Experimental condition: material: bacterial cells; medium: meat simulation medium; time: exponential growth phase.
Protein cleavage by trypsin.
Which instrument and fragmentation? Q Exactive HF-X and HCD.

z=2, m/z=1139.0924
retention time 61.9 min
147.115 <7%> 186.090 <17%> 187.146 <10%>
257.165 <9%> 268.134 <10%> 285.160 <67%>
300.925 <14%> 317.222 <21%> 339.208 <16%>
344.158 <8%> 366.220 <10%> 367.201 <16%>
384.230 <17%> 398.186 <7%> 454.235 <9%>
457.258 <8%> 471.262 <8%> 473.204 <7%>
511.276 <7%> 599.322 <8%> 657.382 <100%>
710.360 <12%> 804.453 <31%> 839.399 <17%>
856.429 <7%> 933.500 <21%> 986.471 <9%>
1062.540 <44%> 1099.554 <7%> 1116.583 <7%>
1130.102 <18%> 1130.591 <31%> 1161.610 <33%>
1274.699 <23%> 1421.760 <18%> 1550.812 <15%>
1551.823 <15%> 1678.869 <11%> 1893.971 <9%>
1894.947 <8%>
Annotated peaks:
m/z 147.12: y_1
m/z 317.22: y_3
m/z 657.38: y_6
m/z 804.45: y_7
m/z 933.50: y_8
m/z 1062.54: y_9
m/z 1161.61: y_10
m/z 1274.70: y_11
m/z 1421.76: y_12
m/z 1550.81: y_13
m/z 1678.87: y_14
m/z 1893.97: y_16
m/z 186.09: b_2
m/z 285.16: b_3
m/z 384.23: b_4
m/z 471.26: b_5
m/z 599.32: b_6
m/z 856.43: b_8
m/z 1116.58: b_10
m/z 268.13: b_3-NH3
m/z 366.22: b_4-H2O
m/z 367.20: b_4-NH3
m/z 454.24: b_5-NH3
m/z 710.36: b_7-NH3
m/z 839.40: b_8-NH3
m/z 986.47: b_9-NH3
m/z 1099.55: b_10-NH3
m/z 257.17: a_3
m/z 1130.10: precursor-H2O^2
m/z 1130.59: precursor-NH3^2
m/z 398.19: internal PGWG
m/z 473.20: internal SQQE
m/z 511.28: internal PGWGI
m/z 1551.82: y_13 iso1
Best match: QGVVSQQEFLVEEFPGWGIK
ID confidence: 90%
Modified residues: none | Monoisotopic mass: 2276.1477 Da | Precursor mass error: +9.9 ppm | Precursor neutral mass: 2276.170 Da | Order not shown by the fragments: Q1-G2, P15-W17, G18-I19